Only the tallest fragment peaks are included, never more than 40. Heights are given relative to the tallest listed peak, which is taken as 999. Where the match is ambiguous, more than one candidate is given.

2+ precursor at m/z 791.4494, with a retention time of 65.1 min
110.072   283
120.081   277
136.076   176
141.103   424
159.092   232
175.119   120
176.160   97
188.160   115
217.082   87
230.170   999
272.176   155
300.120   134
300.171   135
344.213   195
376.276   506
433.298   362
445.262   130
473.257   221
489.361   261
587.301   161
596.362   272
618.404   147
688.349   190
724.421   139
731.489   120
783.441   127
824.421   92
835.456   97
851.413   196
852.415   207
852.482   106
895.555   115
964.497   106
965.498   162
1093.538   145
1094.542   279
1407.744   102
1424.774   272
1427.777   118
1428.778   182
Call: [TMT6plex]-NENTYLELK[TMT6plex]
Certainty: near certain
Formula: C65[13C]8H118N14[15N]2O22
Theoretical neutral mass: 1580.8816 Da
Intensity explained: 46%
Bond coverage: 8 of 8
Species: Drosophila melanogaster
Neutral mass: 1580.884 Da
Fragment assignments:
110.072   283 [unassigned]
120.081   277 [unassigned]
136.076   176 [imm Y]
141.103   424 [unassigned]
159.092   232 [unassigned]
175.119   120 [unassigned]
176.160   97 [unassigned]
188.160   115 [unassigned]
217.082   87 [unassigned]
230.170   999 [tag ion]
272.176   155 [unassigned]
300.120   134 [unassigned]
300.171   135 [unassigned]
344.213   195 [b1]
376.276   506 [y1]
433.298   362 [unassigned]
445.262   130 [a2]
473.257   221 [b2]
489.361   261 [y2]
587.301   161 [b3]
596.362   272 [unassigned]
618.404   147 [y3]
688.349   190 [b4]
724.421   139 [unassigned]
731.489   120 [y4]
783.441   127 [unassigned]
824.421   92 [unassigned]
835.456   97 [unassigned]
851.413   196 [b5]
852.415   207 [b5 13C]
852.482   106 [unassigned]
895.555   115 [unassigned]
964.497   106 [b6]
965.498   162 [unassigned]
1093.538   145 [b7]
1094.542   279 [unassigned]
1407.744   102 [unassigned]
1424.774   272 [unassigned]
1427.777   118 [unassigned]
1428.778   182 [unassigned]

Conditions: Species: Drosophila melanogaster. Experimental condition: extract: iPOND streptavidin pull-down of EdU-labelled nascent chromatin; multiplexed conditions: EdU pulse and thymidine chase replicates. Proteolytic enzyme: trypsin. Fragment ions were generated by HCD.